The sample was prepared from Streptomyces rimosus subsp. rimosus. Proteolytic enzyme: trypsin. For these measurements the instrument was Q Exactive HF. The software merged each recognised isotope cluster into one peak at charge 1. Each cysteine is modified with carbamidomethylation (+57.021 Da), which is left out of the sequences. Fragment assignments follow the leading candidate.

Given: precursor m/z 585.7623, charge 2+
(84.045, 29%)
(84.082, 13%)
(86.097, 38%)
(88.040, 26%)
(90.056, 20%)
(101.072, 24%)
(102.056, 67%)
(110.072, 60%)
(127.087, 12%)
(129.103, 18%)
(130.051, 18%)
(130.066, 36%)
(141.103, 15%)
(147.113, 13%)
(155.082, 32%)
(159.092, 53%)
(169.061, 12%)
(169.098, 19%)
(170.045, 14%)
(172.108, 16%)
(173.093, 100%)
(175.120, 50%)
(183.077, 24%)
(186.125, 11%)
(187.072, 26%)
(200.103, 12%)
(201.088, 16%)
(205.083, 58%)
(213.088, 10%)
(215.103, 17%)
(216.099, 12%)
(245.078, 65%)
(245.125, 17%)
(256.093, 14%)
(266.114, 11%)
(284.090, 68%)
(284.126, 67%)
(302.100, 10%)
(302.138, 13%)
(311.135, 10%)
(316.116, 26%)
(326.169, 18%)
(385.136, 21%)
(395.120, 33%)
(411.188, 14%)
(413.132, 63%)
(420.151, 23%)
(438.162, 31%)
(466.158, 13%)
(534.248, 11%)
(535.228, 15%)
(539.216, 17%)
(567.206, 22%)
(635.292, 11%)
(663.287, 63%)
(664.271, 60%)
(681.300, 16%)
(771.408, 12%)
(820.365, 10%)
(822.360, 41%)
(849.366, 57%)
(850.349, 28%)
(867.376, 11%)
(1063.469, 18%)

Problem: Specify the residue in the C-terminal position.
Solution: Alanine, i.e. A.

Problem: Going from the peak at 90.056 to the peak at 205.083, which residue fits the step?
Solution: Observed difference: 115.027. Matching residue: aspartate (D). Residue mass: 115.027.

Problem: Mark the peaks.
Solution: y1+ +A at 90.056, y2+ +D at 205.083, b2+ +QA at 200.103, b6+ at 681.300, b7+ +W at 867.376, y2-H2O+ at 187.072, b2-NH3+ at 183.077, b3-NH3+ at 311.135, b5-H2O+ at 534.248, b5-NH3+ at 535.228, b6-H2O+ at 663.287, b6-NH3+ at 664.271, b7-H2O+ at 849.366, b7-NH3+ at 850.349, b9-H2O+ at 1063.469, a1+ at 101.072, a2+ at 172.108, Imm-E-H2O at 84.045, Imm-D at 88.040, Imm-E at 102.056, Imm-H at 110.072, Imm-W at 159.092

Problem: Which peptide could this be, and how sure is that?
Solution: QAQSHEWVDA, probability 99%

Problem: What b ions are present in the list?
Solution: b2, b6 and b7.